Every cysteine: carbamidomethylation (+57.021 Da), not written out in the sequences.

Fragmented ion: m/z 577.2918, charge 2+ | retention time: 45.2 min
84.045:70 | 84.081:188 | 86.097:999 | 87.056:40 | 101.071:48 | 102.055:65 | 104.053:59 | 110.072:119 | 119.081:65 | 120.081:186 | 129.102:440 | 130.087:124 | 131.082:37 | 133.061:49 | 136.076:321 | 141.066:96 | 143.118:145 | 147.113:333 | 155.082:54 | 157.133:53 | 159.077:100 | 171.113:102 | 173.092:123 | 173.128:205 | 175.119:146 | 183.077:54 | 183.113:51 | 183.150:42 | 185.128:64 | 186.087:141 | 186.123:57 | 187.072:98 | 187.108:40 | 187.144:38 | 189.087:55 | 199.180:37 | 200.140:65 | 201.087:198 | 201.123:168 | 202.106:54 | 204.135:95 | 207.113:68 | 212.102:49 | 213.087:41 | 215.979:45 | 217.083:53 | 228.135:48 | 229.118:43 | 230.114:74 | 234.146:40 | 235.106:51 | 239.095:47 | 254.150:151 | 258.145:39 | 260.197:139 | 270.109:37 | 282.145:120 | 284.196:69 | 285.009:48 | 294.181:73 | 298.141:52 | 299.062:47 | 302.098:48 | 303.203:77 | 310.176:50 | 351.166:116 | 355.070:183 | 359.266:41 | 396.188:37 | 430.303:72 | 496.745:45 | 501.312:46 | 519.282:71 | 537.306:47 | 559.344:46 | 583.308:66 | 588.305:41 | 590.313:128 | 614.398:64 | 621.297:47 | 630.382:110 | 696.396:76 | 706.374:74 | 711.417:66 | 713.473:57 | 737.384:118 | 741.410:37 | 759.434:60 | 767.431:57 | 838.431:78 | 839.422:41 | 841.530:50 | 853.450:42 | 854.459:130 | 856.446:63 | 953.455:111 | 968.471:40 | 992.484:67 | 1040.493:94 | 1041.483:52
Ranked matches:
* LSDTFASEVGK, 99%
Modified residues: none | Elemental formula: C50H80N12O19 | Matched intensity: 40% | Protein's organism: Ectocarpus siliculosus | Order not fixed by the main ion series: S7-E8
Fragment annotation:
m/z 84.045: imm E-H2O
m/z 84.081: imm K-NH3
m/z 86.097: imm L/I
m/z 102.055: imm E
m/z 120.081: imm F
m/z 129.102: y_1-H2O+
m/z 130.087: y_1-NH3+
m/z 147.113: y_1+
m/z 173.128: a_2+
m/z 183.113: b_2-H2O+
m/z 186.123: y_2-H2O+
m/z 187.108: y_2-NH3+
m/z 201.123: b_2+
m/z 204.135: y_2+
m/z 298.141: b_3-H2O+
m/z 303.203: y_3+
m/z 519.282: y_5+
m/z 590.313: y_6+
m/z 737.384: y_7+
m/z 838.431: y_8+
m/z 953.455: y_9+
m/z 1040.493: y_10+

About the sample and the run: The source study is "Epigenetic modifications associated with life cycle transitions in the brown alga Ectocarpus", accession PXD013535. The analysed material came from Ectocarpus siliculosus. Experimental condition: strain: Ec32; material: histones from isolated nuclei; extract: acid-extracted histones, SDS-PAGE gel band, protease digest. Protease: trypsin. Spectra were acquired by HCD fragmentation; the instrument was Q Exactive HF-X.